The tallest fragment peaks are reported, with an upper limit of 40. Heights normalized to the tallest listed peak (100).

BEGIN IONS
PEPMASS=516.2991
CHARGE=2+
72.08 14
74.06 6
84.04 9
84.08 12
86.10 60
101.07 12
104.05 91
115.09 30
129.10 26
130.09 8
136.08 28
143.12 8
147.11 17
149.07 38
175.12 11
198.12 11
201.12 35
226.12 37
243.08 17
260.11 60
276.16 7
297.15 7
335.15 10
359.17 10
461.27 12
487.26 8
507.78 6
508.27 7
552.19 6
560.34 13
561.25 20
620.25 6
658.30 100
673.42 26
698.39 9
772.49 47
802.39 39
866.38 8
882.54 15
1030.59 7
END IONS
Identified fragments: imm V 72.08, imm T 74.06, imm Q-NH3 84.04, imm K-NH3 84.08, imm L/I 86.10, imm Q 101.07, imm M 104.05, y1-H2O 129.10, y1-NH3 130.09, y1 147.11, internal-TV 201.12, b2-NH3 243.08, b2 260.11, b3 359.17, y4 461.27, y5 560.34, y6 673.42, y7 772.49, y8-H2O 882.54
Top candidate: MQVLVNTVK
Match confidence: 0.99
Modified residues: none | Chemical formula: C45H82N12O13S | Error: -0.8 ppm | Share of listed intensity explained: 55% | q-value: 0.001 | Protein: Vitellogenin (NEMVEDRAFT_v1g205229, A7S177) | Measured neutral mass: 1030.584 Da | Peptide ends: one end was not made by the enzyme | Order not shown by the fragments: M1-Q2, N6-V8

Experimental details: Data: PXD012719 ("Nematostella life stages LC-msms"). The sample analysed here came from Nematostella vectensis. Digested with trypsin. Acquisition instrument: Q Exactive. Where isotope peaks gave a fragment's charge, it was converted to its singly charged m/z.